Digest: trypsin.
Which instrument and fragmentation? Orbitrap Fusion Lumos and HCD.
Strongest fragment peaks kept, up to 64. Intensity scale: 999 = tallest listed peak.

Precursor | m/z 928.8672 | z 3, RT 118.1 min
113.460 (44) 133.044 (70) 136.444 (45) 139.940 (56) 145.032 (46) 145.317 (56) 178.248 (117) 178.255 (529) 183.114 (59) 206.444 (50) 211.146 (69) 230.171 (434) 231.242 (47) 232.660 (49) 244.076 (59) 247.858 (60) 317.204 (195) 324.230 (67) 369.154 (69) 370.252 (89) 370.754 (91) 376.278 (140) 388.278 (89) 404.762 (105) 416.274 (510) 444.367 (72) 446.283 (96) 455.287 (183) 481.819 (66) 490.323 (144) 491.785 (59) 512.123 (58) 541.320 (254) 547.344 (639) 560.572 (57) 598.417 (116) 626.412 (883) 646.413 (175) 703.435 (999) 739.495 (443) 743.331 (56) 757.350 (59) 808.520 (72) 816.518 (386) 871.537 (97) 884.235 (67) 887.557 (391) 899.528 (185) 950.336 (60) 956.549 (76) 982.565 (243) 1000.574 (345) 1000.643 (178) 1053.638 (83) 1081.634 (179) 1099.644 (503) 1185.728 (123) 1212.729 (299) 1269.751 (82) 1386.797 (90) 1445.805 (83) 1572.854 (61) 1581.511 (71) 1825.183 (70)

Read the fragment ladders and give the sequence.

With a charge of 3+, the precursor at m/z 928.8672 amounts to 2783.580 Da as a neutral molecule.

Here is the y series, read from the C-terminus and starting from water plus a proton (19.018):
y1 376.278: +357.260 = K(+229.16)
y2 490.323: +114.045 = N
y3 547.344: +57.021 = G
y4 646.413: +99.069 = V
y5 703.435: +57.022 = G
y6 816.518: +113.083 = L/I
y7 887.557: +71.039 = A
y8 1000.643: +113.086 = L/I
y? 1185.728: +185.085 = a gap, perhaps A + N, or G + Q
y? 1386.797: +201.069 = a gap, perhaps N + S
y? 1572.854: +186.057 = a gap, perhaps A + D, or E + G
MH+ minus the last y ion: 1211.73 = residues not identified by this step

Take a proton (1.007) as the start and read the b series from the N-terminus:
b1 317.204: +316.197 = S with the terminal +229.16
b2 416.274: +99.070 = V
b4 626.412: +210.138 = a gap, perhaps L/I + P
b5 739.495: +113.083 = L/I
b6 899.528: +160.033 = C(+57.02)
b7 1000.574: +101.046 = T
b8 1099.644: +99.070 = V
b9 1212.729: +113.085 = L/I
b10 1269.751: +57.022 = G

Between the cleavages of b 1269.751 and y 1386.797, by the precursor mass: 129.05 = E

These singly charged ions give only part of the sequence: [TMT6plex]-SV{210.138}LC[Carbamidomethyl]TVLGE{201.069}{185.085}LALGVGNK[TMT6plex]. Read L as L or I.

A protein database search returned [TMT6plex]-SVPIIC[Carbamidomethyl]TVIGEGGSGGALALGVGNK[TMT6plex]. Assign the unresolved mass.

The gap of 210.138 is PI, calculated 210.137.
The gap of 201.069 is GGS, calculated 201.075.
The gap of 185.085 is GGA, calculated 185.080.
Peptide mass: 2783.562 Da (calculated).

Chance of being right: 99%
Fragment annotation: 133.044 (imm. C(cam)), 211.146 (int(PI)), 230.171 (cleaved tag), 317.204 (b1), 324.230 (int(PII)), 376.278 (y1), 388.278 (a2), 416.274 (b2), 490.323 (y2), 547.344 (y3), 598.417 (a4), 626.412 (b4), 646.413 (y4), 703.435 (y5), 739.495 (b5), 816.518 (y6), 871.537 (a6), 887.557 (y7), 899.528 (b6), 982.565 (b7-H2O), 1000.574 (b7), 1000.643 (y8), 1081.634 (b8-H2O), 1099.644 (b8), 1185.728 (y11), 1212.729 (b9), 1269.751 (b10), 1386.797 (y14), 1572.854 (y16)